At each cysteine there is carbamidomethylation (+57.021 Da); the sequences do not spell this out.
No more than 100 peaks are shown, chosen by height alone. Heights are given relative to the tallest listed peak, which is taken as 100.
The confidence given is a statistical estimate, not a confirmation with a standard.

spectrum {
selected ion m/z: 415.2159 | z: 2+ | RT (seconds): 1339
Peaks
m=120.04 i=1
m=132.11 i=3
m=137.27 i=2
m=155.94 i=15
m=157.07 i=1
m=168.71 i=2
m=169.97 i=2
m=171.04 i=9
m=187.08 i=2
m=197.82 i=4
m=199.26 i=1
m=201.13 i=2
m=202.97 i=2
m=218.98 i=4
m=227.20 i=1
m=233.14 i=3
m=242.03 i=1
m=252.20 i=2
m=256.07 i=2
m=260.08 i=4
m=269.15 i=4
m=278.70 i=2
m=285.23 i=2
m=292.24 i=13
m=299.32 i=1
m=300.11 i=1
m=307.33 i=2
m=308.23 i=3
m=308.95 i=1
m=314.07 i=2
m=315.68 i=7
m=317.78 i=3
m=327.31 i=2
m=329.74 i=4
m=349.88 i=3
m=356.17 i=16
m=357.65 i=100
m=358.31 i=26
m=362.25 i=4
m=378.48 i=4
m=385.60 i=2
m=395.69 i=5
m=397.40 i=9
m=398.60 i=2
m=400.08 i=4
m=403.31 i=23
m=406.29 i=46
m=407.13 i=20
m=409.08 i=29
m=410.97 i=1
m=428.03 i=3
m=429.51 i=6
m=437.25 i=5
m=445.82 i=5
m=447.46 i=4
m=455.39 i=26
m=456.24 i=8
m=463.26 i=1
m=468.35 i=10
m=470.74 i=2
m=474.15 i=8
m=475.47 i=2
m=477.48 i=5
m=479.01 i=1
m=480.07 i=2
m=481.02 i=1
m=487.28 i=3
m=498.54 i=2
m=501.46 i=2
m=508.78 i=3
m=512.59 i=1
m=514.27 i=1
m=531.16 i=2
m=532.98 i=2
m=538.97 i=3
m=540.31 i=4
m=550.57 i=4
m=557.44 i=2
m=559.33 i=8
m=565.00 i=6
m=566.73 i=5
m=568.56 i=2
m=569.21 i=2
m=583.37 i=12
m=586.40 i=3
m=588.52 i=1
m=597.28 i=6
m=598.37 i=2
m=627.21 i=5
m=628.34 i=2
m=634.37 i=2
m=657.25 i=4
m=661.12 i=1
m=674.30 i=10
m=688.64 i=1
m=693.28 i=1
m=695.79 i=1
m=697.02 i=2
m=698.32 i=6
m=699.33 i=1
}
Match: MAGHTISL
Match confidence: 0.35
Other candidates: LGM(+15.99)GVHSL (confidence 0.25)
Precursor neutral mass: 828.417 Da
Peaks accounted for (best match): precursor-H2O(2+) (406.29), a6 (583.37), b4 (397.40), b3 (260.08), y1 (132.11), b2 (202.97), b4 13C (398.60)

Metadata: Species sampled: Homo sapiens. The sample: method: Orbitrap Fusion Lumos, chymotrypsin digest, CID. The digestion used chymotrypsin. Fragmentation mode: CID. Fragments were measured at unit resolution, so match them within 0.5 m/z.